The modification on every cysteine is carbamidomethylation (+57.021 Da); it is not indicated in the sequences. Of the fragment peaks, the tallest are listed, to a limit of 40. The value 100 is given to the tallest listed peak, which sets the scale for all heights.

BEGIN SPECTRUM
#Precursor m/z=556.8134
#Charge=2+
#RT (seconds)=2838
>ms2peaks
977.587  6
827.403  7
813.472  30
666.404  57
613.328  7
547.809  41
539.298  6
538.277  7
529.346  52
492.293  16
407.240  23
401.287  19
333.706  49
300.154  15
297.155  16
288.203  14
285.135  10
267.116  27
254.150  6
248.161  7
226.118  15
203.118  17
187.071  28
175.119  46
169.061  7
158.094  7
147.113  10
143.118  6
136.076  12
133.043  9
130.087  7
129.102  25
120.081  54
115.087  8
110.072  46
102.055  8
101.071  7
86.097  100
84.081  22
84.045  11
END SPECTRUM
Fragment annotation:
175.119,y1
288.203,y2
401.287,y3
529.346,y4
666.404,y5
333.706,y5^2
813.472,y6
407.240,y6^2
492.293,y8^2
187.071,b2
300.154,b3
158.094,y1-17
169.061,b2-18
102.055,a1
547.809,parent-18^2
285.135,int FH
84.045,imm(E-18)
86.097,imm(L/I)
101.071,imm(Q)
110.072,imm(H)
120.081,imm(F)
Putative peptide: EGLFHQILR
Posterior probability: 99%
Theoretical neutral mass: 1111.6138 Da
Mass error: -1.4 ppm
Explained intensity: 74%
Cleavages seen: 8 of 8
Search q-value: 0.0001
Measured neutral mass: 1111.612 Da
Stretches of unproven order: none

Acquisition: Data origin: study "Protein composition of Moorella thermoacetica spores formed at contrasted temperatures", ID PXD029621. The sample material stems from Moorella thermoacetica ATCC 39073. The proteins were cleaved with trypsin. Setup: Exactive Plus, HCD.